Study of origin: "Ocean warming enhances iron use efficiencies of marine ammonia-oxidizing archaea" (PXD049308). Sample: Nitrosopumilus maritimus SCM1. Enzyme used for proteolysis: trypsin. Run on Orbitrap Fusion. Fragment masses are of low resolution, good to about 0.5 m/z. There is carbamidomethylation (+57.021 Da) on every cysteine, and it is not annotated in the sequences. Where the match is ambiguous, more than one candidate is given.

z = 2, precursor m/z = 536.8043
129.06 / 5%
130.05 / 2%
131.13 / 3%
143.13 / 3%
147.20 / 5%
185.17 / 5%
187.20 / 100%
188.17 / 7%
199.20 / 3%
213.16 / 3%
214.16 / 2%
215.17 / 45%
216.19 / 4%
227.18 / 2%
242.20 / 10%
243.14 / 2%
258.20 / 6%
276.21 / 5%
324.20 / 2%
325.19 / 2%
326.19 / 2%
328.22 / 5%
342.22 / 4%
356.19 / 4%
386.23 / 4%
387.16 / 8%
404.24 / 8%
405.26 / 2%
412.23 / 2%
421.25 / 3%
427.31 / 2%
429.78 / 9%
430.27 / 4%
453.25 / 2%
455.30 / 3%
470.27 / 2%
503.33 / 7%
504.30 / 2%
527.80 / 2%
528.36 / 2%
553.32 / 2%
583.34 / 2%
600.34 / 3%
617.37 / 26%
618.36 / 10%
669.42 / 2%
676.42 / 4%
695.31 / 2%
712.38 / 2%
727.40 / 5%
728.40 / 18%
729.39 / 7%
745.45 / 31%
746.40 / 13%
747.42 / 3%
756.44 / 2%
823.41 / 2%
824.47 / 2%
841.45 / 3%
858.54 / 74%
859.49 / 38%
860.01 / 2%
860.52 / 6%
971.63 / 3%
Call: TLLQNVQEK [0.99]
Molecular formula: C46H81N13O16
Theoretical neutral mass: 1071.5924 Da
Error: +1.5 ppm
Matched intensity: 80%
Backbone bonds with an ion: 8 of 8
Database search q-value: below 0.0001
From protein: Translation initiation factor 2 subunit alpha (Nmar_0077, A9A116)
Residues: 105-113
Explained peaks: 129.06 y1-H2O, 147.20 y1, 187.20 a2, 215.17 b2, 258.20 y2-H2O, 276.21 y2, 328.22 b3, 386.23 y3-H2O, 387.16 y3-NH3, 404.24 y3, 405.26 y3 13C, 429.78 y7^2, 503.33 y4, 504.30 y4 13C, 600.34 y5-NH3, 617.37 y5, 618.36 y5 13C, 669.42 b6, 727.40 y6-H2O, 728.40 y6-NH3, 729.39 y6-NH3 13C, 745.45 y6, 746.40 y6 13C, 841.45 y7-NH3, 858.54 y7, 859.49 y7 13C, 971.63 y8